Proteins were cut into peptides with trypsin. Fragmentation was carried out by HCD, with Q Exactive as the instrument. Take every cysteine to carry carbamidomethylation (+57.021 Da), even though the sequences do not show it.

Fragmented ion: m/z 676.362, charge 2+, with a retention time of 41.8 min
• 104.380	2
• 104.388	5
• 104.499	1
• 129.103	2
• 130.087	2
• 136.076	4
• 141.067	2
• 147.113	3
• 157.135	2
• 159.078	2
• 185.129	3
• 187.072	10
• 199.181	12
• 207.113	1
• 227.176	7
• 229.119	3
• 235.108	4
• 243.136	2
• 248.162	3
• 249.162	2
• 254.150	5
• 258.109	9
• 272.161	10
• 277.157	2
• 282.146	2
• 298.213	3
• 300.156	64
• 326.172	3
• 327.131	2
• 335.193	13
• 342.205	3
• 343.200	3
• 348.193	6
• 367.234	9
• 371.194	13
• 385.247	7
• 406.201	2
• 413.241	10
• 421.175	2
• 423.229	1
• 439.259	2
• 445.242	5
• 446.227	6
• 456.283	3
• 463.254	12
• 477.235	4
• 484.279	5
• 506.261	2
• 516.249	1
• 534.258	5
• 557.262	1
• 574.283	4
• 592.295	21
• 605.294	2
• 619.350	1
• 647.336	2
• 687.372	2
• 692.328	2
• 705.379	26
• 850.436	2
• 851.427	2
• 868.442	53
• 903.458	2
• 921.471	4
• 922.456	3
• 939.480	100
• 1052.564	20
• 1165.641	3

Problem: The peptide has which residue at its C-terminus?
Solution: Lysine, K.

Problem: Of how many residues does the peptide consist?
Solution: The peptide has 12 residues.

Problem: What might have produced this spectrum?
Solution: ADLIAYLEQSTK
Match confidence: 99%

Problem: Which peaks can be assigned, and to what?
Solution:
y1: 147.113
y2: 248.162
y3: 335.193
y4: 463.254
y5: 592.295
y6: 705.379
y7: 868.442
y8: 939.480
y9: 1052.564
y10: 1165.641
b2: 187.072
b3: 300.156
b4: 413.241
b5: 484.279
b6: 647.336
y1-H2O: 129.103
y1-NH3: 130.087
y4-H2O: 445.242
y4-NH3: 446.227
y5-H2O: 574.283
y6-H2O: 687.372
y7-H2O: 850.436
y8-H2O: 921.471
y8-NH3: 922.456
b3-H2O: 282.146
a2: 159.078
a3: 272.161
a4: 385.247
a5: 456.283
a6: 619.350
internal IA-CO: 157.135
internal IA: 185.129
internal LI-CO: 199.181
internal AY-CO: 207.113
internal LI: 227.176
internal DL: 229.119
internal AY: 235.108
internal LE: 243.136
internal YL-CO: 249.162
internal EQ: 258.109
internal YL: 277.157
internal LIA: 298.213
internal DLI: 342.205
internal IAY: 348.193
internal LEQ: 371.194
internal YLE: 406.201
internal AYLE: 477.235
internal YLEQ: 534.258
immonium Y: 136.076

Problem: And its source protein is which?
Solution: Per a 15 allergen (A0A2P0XJ09), residues 97 to 108; the same sequence is also encoded elsewhere (other genes: 1).

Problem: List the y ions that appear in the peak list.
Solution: y1, y2, y3, y4, y5, y6, y7, y8, y9 and y10.

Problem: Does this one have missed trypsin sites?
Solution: Count: 0.

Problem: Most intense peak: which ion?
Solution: At m/z 939.480 the ion is y8, which denotes the last 8 residues (AYLEQSTK), charge 1+.